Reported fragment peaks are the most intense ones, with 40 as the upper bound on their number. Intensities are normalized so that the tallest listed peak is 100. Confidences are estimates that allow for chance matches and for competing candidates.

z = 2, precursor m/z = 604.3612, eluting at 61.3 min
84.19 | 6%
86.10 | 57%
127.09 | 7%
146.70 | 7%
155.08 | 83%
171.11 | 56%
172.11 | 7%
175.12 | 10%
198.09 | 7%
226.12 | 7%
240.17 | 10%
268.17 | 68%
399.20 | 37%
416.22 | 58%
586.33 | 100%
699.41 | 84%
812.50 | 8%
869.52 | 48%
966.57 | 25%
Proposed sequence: LGAPGILGLPGSR (confidence 99%)
Modified residues: none; Chemical formula: C54H94N16O15; Calculated mass: 1206.7085 Da; Error: -0.5 ppm; Explained intensity: 95%; Backbone bonds with an ion: 8 of 12; Measured neutral mass: 1206.708 Da; Cleavage: one end was not made by the enzyme
Fragment assignments:
  86.10 imm L/I
  127.09 internal PG-CO
  155.08 internal PG
  171.11 b2
  175.12 y1
  226.12 internal GAP
  268.17 internal PGI
  399.20 y4-NH3
  416.22 y4
  586.33 y6
  699.41 y7
  812.50 y8
  869.52 y9
  966.57 y10

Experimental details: organism=Homo sapiens. Conditions of this sample: material: skin, forearm (sun-exposed); extract: insoluble ECM fraction (CNBr digest). The digest was prepared with trypsin. MS/MS acquired on LTQ Orbitrap Velos.